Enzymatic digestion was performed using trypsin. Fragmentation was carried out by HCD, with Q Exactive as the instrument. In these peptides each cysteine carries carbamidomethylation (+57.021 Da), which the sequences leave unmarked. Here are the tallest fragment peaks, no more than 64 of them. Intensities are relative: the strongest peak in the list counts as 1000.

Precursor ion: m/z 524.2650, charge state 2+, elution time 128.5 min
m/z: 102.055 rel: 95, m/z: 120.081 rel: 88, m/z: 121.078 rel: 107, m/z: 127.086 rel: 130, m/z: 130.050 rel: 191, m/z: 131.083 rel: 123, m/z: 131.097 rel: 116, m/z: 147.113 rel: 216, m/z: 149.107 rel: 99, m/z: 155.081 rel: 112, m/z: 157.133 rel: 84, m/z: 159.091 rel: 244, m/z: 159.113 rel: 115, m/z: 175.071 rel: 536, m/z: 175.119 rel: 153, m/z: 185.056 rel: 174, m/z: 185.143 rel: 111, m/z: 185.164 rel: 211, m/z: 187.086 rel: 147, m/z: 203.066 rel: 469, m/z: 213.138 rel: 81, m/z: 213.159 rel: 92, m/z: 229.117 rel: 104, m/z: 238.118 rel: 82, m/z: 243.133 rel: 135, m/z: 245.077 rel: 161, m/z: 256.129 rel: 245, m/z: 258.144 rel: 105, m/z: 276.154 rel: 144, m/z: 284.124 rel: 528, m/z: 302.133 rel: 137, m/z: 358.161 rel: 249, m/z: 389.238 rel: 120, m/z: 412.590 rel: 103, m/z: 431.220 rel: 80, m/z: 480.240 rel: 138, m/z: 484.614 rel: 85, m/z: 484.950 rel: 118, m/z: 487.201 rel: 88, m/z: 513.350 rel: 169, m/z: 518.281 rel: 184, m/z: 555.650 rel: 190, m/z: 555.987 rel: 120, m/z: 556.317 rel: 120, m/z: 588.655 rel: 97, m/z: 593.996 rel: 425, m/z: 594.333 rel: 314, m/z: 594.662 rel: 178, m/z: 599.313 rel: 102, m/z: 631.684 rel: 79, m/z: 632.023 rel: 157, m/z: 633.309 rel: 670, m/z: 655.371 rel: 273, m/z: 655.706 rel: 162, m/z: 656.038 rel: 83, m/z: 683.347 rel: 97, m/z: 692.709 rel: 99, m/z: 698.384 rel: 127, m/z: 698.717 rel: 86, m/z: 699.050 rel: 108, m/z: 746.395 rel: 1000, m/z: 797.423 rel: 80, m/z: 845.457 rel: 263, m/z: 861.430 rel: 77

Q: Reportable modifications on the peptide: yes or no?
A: No reportable modification.

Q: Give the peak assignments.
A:
y6: 746.395
y5: 633.309
a2: 175.071
b3-18: 284.124
b2: 203.066
y7: 845.457
internal IDE: 358.161
y1: 147.113
y4: 518.281
b2-18: 185.056
y2: 276.154
b3: 302.133
y3: 389.238
y2-18: 258.144
imm. E: 102.055
internal DELE: 487.201

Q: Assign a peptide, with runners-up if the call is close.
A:
1. DSVIDELEK (99%)